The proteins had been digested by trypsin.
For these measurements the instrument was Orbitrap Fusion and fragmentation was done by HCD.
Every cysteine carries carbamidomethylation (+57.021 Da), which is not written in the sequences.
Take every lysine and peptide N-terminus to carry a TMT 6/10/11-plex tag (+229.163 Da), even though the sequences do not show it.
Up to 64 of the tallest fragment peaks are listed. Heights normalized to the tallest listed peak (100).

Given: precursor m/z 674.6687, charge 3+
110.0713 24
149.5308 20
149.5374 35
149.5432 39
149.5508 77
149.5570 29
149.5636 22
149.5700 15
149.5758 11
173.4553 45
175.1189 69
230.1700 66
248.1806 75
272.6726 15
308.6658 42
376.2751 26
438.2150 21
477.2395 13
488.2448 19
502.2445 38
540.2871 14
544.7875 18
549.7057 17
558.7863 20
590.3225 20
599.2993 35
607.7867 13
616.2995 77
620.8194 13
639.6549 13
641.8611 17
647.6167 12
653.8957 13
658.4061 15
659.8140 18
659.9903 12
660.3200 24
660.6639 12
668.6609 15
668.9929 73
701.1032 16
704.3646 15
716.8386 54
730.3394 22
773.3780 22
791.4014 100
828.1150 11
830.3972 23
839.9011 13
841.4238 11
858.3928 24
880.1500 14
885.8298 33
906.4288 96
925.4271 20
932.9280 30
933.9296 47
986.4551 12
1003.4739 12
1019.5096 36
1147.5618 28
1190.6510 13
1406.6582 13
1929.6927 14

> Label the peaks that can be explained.
y7 (791.40); y8 (906.43); b8++ (616.30); parent-NH3+++ (668.99); y1 (175.12); intact tag (230.17); b10++ (716.84); b3++ (308.67); b6++ (502.24); y9 (1019.51); b3-NH3 (599.30); y10 (1147.56); b9++ isotope (660.32); b5-NH3 (858.39); b12++ (830.40); b4-NH3 (730.34); b11++ (773.38); b5++ (438.22); y5 (590.32); b7++ (558.79); b9++ (659.81); y6 (704.36); parent-H2O+++ (668.66); y4 (477.24); y12 (1406.66); b8-NH3++ (607.79); b6-NH3 (986.46); b6 (1003.47)

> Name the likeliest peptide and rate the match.
DRDMQQLDSNLNSTR (near certain)

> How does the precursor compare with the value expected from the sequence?
The calculated m/z is 674.6672, so the error is +2.2 ppm.

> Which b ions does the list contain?
b3, b5, b6, b7, b8, b9, b10, b11 and b12.